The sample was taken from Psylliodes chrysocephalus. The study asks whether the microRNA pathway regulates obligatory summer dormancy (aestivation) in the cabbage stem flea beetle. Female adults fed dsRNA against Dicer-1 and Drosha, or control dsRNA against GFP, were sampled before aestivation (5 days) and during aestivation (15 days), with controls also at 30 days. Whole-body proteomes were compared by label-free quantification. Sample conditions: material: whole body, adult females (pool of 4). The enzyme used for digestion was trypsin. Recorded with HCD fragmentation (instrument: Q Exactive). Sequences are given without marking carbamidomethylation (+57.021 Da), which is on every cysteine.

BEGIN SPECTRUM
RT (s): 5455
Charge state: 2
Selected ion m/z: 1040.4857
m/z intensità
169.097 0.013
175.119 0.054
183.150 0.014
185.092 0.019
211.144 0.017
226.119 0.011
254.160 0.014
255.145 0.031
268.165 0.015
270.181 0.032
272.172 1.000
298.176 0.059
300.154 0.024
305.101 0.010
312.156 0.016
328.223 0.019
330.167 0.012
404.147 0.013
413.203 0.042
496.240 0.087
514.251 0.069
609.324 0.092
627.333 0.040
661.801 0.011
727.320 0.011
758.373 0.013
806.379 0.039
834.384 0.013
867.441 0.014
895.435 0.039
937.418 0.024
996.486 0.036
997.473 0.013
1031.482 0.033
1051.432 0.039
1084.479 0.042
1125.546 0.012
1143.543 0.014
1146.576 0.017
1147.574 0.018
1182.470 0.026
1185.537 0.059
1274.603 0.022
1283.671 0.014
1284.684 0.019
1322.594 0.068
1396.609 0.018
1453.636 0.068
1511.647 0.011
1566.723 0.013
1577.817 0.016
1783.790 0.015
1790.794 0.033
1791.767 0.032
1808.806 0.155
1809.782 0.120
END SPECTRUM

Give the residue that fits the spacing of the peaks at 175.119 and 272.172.
The step is 97.053; proline (P) has residue mass 97.053 and matches it.

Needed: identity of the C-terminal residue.
Arginine, i.e. R.

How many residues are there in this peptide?
18 residues.

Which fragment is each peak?
y1 at 175.119, y2 at 272.172, y7 at 806.379, y8 at 937.418, y9 at 1084.479, y10 at 1185.537, y11 at 1322.594, y11^2+ at 661.801, y12 at 1453.636, y12^2+ at 727.320, y13 at 1566.723, y14^2+ at 834.384, b2 at 185.092, b3 at 298.176, b4 at 413.203, b5 at 514.251, b6 at 627.333, b7 at 758.373, b8 at 895.435, b9 at 996.486, b10 at 1143.543, b16 at 1808.806, y2-H2O at 254.160, y2-NH3 at 255.145, b5-H2O at 496.240, b6-H2O at 609.324, b10-H2O at 1125.546, b16-H2O at 1790.794, b16-NH3 at 1791.767, a3 at 270.181, a8 at 867.441, p-H2O^2+ at 1031.482, internal AID at 300.154, internal IDT-H2O at 312.156, internal IDT at 330.167

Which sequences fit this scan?
#1 [Acetyl]-AAIDTIMHTFMGNFTDPR	secure

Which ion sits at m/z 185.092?
The signal at m/z 185.092 corresponds to b2, namely the first 2 residues (AA), charge 1+.

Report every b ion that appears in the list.
b2, b3, b4, b5, b6, b7, b8, b9, b10 and b16.

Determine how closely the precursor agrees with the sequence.
Calculated m/z: 1040.4850; error: +0.7 ppm.

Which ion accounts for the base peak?
mz=272.172; ion=y2; description=the last 2 residues (PR), charge 1+